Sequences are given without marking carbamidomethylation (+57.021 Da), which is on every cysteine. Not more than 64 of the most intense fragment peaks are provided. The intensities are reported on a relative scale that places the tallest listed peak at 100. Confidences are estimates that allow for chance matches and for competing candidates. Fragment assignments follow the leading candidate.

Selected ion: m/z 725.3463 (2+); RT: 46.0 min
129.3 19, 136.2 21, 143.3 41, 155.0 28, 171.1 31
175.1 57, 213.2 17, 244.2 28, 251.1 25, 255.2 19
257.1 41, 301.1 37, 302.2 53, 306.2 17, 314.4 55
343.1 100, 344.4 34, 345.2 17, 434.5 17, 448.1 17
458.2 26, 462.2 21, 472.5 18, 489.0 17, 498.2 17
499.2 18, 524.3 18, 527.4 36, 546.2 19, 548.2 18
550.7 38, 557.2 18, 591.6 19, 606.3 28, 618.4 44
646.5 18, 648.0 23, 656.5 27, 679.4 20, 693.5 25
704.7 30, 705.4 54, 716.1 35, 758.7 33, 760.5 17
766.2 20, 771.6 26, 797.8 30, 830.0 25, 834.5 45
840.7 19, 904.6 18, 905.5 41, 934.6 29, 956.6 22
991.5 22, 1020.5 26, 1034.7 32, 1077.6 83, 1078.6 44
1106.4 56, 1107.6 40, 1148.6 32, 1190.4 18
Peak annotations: 1077.6 (y_11); 175.1 (y_1); 705.4 (y_7); 302.2 (b_3); 834.5 (y_8); 1078.6 (y_11 isotope); 618.4 (y_6); 905.5 (y_9); 143.3 (a_2); 527.4 (b_6-H2O); 716.1 (precursor-H2O++); 1148.6 (y_12); 171.1 (b_2); 1020.5 (y_10); 462.2 (y_4); 306.2 (y_2)
Peptide candidates:
1. AVMAGDAESGVGVMR (99%)
Chemical formula: C58H100N18O21S2
Error: +2.0 ppm
Intensity explained: 34%
Neutral mass: 1448.678 Da

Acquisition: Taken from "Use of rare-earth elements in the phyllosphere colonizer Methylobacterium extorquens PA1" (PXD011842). The sample originates from Methylorubrum extorquens PA1. Recorded for this sample: strain: PA1; material: bacterial cells. Enzyme used for proteolysis: trypsin. Measured on Orbitrap Fusion (HCD). The fragment scans are low resolution (about ±0.5 m/z).